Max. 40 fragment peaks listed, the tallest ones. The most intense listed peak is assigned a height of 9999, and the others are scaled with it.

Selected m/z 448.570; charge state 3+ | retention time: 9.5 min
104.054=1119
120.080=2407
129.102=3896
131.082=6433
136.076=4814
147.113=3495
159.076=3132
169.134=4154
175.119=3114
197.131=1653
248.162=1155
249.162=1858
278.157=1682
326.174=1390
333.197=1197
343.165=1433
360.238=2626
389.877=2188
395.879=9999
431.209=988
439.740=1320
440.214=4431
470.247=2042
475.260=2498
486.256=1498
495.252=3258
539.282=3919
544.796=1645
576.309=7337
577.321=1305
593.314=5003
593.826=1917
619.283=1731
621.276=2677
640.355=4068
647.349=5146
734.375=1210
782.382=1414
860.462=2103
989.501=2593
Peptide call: SAPVENVATDGKR [0.99]
Modifications: none
Chemical formula: C55H94N18O21
Cleavages seen: 9 of 12
Protein: Dihydrolipoamide acetyltransferase component of pyruvate dehydrogenase complex (Celly_2072, F0REB8)
Residues: 234-246
Order taken from the database: S1-A2, N6-V7, G11-K12
Peaks accounted for: y1 +R = 175.119, y3 +GK = 360.238, y4 +D = 475.260, y5 +T = 576.309, y6 +A = 647.349, y8 +NV = 860.462, y9 +E = 989.501, y9²⁺ = 495.252, y10²⁺ +V = 544.796, y11²⁺ +P = 593.314, y11³⁺ = 395.879, b2 +SA = 159.076, y9-H2O²⁺ = 486.256, a2 = 131.082, internal PVEN = 440.214, internal PVENV = 539.282

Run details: Species in the dataset: Cellulophaga lytica and Pseudosulfitobacter pseudonitzschiae. Enzyme used for proteolysis: trypsin. The measurements used Orbitrap Exploris 480 as the mass spectrometer and HCD for fragmentation.